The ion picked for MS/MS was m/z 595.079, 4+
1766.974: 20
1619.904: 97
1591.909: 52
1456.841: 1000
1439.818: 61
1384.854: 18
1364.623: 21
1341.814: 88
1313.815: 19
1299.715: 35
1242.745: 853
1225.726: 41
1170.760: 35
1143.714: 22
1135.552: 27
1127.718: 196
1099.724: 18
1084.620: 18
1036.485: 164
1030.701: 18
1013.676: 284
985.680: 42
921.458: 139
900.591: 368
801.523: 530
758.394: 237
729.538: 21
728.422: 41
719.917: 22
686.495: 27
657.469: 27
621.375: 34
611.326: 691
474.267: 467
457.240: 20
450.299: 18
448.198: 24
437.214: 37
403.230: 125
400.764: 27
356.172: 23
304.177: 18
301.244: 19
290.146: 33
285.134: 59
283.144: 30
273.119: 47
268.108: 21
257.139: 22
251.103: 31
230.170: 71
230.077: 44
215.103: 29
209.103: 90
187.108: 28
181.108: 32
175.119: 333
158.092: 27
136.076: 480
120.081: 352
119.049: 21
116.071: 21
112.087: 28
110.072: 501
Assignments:
- 175.119: y1 +R
- 290.146: y2 +D
- 403.230: y3 +L
- 474.267: y4 +A
- 611.326: y5 +H
- 758.394: y6 +F
- 921.458: y7 +Y
- 1036.485: y8 +D
- 1135.552: y9 +V
- 1364.623: y11 +ND
- 686.495: b2 +(tmt)-VK(tmt)
- 801.523: b3 +D
- 900.591: b4 +V
- 1013.676: b5 +I
- 1127.718: b6 +N
- 1242.745: b7 +D
- 1341.814: b8 +V
- 1456.841: b9 +D
- 1619.904: b10 +Y
- 1766.974: b11 +F
- 158.092: y1-17
- 273.119: y2-17
- 457.240: y4-17
- 1225.726: b7-17
- 1439.818: b9-17
- 719.917: b9-18(2+)
- 301.244: a1
- 985.680: a5
- 1099.724: a6
- 1313.815: a8
- 1591.909: a10
- 181.108: HA-28 internal
- 187.108: DV-28 internal
- 209.103: HA internal
- 215.103: DV internal
- 230.077: ND internal
- 257.139: FH-28 internal
- 285.134: FH internal
- 356.172: FHA internal
- 437.214: HALD internal
- 448.198: YFH internal
- 110.072: immonium H
- 112.087: immonium R-17
- 120.081: immonium F
- 136.076: immonium Y
- 230.170: cleaved tag
Peptide call: (tmt)-VK(tmt)DVINDVDYFHALDR (prob. 99%)
Modified residues: a TMT 6/10/11-plex tag on the N-terminus and a TMT 6/10/11-plex tag on K2; Formula: C102[13C]8H171N25[15N]2O31; Theoretical neutral mass: 2376.2843 Da; Measured neutral mass: 2376.287 Da; Stretches of unproven order: V1-K2

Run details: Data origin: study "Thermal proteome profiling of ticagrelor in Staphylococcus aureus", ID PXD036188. The sample was obtained from Staphylococcus aureus. Sample conditions: tmt mix: ticagrelor doses and temperatures (2D thermal proteome profiling). The enzyme used for digestion was trypsin. Mass spectrometer: Q Exactive.